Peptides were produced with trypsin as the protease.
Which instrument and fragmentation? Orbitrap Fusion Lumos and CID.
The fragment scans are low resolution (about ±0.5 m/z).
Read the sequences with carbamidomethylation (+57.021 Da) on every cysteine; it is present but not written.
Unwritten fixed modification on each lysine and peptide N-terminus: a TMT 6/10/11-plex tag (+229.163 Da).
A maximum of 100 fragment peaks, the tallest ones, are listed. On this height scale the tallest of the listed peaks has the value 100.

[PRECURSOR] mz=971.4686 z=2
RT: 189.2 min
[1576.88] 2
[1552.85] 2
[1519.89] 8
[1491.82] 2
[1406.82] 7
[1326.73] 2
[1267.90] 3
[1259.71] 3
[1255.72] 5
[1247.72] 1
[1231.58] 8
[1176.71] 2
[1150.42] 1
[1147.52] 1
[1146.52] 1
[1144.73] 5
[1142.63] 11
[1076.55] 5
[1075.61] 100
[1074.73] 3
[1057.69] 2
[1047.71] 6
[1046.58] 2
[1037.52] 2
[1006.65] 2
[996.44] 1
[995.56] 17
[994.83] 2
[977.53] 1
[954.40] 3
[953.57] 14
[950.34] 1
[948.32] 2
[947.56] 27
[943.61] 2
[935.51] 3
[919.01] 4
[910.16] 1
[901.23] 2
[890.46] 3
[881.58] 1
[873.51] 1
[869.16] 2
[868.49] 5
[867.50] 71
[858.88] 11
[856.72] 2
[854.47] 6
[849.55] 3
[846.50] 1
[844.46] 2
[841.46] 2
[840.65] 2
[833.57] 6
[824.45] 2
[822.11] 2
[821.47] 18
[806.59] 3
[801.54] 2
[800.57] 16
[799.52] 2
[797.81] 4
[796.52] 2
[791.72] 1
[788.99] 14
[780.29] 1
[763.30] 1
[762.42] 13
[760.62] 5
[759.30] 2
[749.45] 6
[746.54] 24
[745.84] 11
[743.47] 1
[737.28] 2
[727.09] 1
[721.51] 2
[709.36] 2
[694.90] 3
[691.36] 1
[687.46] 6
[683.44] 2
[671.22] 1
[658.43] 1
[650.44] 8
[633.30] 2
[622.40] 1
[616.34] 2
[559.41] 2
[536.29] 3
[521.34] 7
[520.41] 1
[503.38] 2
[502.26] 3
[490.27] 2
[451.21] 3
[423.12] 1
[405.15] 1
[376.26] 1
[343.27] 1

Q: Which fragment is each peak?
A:
536.29 y5
683.44 y6
867.50 y8
995.56 y9
1142.63 y10
1255.72 y11
1326.73 y12
616.34 b3
687.46 b4
800.57 b5
947.56 b6
1075.61 b7
1259.71 b9
1406.82 b10
1519.89 b11
1576.88 b12
849.55 y8-H2O
1057.69 b7-H2O
1047.71 a7
1144.73 a8
801.54 b5 13C
868.49 y8 13C
996.44 y9 13C
1076.55 b7 13C

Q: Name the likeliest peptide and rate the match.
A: CPEALFQPSFLGMES
P(correct): 0.99
Alternatives: none in contention

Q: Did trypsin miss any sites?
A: Missed cleavages: none.